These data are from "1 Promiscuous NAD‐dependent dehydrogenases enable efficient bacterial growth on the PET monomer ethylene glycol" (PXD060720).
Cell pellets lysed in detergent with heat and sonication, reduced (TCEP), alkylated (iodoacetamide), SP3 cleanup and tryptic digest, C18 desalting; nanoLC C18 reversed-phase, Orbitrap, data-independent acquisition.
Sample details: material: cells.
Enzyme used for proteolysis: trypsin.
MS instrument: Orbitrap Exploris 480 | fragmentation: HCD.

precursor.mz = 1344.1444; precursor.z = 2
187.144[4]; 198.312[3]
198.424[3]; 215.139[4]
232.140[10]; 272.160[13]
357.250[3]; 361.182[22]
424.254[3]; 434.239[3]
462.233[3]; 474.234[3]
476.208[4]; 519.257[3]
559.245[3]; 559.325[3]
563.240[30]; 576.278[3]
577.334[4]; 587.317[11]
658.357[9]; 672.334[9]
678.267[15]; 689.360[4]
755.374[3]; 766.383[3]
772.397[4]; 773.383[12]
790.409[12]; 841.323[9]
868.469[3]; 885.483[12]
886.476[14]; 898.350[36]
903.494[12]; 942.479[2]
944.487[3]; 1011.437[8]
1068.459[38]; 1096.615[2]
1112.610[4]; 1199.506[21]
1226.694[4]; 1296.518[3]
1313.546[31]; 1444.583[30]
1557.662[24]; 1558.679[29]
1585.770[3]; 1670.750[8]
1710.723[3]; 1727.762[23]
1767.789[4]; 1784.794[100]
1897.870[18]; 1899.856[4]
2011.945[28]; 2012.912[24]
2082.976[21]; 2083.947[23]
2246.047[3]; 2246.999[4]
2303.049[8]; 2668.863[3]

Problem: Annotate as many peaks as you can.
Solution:
m/z 232.140: y2 +GR
m/z 361.182: y3 +E
m/z 476.208: y4 +D
m/z 563.240: y5 +S
m/z 678.267: y6 +D
m/z 841.323: y7 +Y
m/z 898.350: y8 +G
m/z 1011.437: y9 +L
m/z 1068.459: y10 +G
m/z 1199.506: y11 +M
m/z 1313.546: y12 +N
m/z 1444.583: y13 +M
m/z 1557.662: y14 +L
m/z 1670.750: y15 +L
m/z 1727.762: y16 +G
m/z 1784.794: y17 +G
m/z 1897.870: y18 +I
m/z 2011.945: y19 +N
m/z 2082.976: y20 +A
m/z 2246.047: y21 +Y
m/z 2303.049: y22 +G
m/z 215.139: b2 +TL
m/z 272.160: b3 +G
m/z 790.409: b8
m/z 903.494: b9 +I
m/z 1296.518: y12-NH3
m/z 1710.723: y16-NH3
m/z 1767.789: y17-NH3
m/z 424.254: b5-H2O
m/z 587.317: b6-H2O
m/z 658.357: b7-H2O
m/z 772.397: b8-H2O
m/z 773.383: b8-NH3
m/z 885.483: b9-H2O
m/z 886.476: b9-NH3
m/z 1112.610: b12-H2O
m/z 1226.694: b13-NH3
m/z 187.144: a2
m/z 462.233: int YANI

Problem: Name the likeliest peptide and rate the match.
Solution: TLGLGYANIGGLLMNMGLGYDSDEGR
How sure: confident